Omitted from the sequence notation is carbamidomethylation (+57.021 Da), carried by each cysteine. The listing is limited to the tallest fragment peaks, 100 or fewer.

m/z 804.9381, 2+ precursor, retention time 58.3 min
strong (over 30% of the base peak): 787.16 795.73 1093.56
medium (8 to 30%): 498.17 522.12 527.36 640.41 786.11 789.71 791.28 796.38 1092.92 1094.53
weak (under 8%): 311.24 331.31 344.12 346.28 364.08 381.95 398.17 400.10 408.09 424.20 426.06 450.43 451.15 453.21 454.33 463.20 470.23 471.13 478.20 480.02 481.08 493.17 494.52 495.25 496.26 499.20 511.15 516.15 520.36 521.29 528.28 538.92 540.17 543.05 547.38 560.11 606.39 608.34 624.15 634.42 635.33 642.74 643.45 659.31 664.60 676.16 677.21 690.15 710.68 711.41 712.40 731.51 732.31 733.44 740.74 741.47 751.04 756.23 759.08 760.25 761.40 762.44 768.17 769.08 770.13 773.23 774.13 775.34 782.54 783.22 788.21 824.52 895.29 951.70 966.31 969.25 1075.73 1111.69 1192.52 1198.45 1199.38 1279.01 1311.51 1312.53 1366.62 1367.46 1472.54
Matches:
1) QNSSVPTALALTSASR(+6) | 0.99
Explained intensity: 36%
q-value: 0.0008
From protein: Centrosomal protein of 170 kDa (Cep170, Q6A065)
Position in protein: 850-865
Measured neutral mass: 1607.862 Da
Ions assigned:
| m/z | ion |
|---|---|
| 527.36 | y5 |
| 640.41 | y6 |
| 711.41 | y7 |
| 824.52 | y8 |
| 1093.56 | y11 |
| 516.15 | b5 |
| 400.10 | b4-NH3 |
| 498.17 | b5-H2O |
| 795.73 | precursor-H2O 2+ |
| 528.28 | y5 iso1 |
| 712.40 | y7 iso1 |
| 1094.53 | y11 iso1 |

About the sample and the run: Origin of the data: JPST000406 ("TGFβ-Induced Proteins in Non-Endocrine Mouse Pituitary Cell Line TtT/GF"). Sample species: Mus musculus. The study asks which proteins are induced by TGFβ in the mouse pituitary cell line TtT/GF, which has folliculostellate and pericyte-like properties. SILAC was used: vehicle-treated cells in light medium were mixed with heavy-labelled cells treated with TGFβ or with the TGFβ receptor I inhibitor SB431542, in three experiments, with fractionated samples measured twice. The sample: strain: TtT/GF; material: cultured cells; silac mix: vehicle (light) and SB431542 TGFβ receptor I inhibitor (heavy); fraction: fraction 21. Enzyme used for proteolysis: trypsin. What were the spectra measured on? LTQ Orbitrap. The fragment scans are low resolution (about ±0.5 m/z).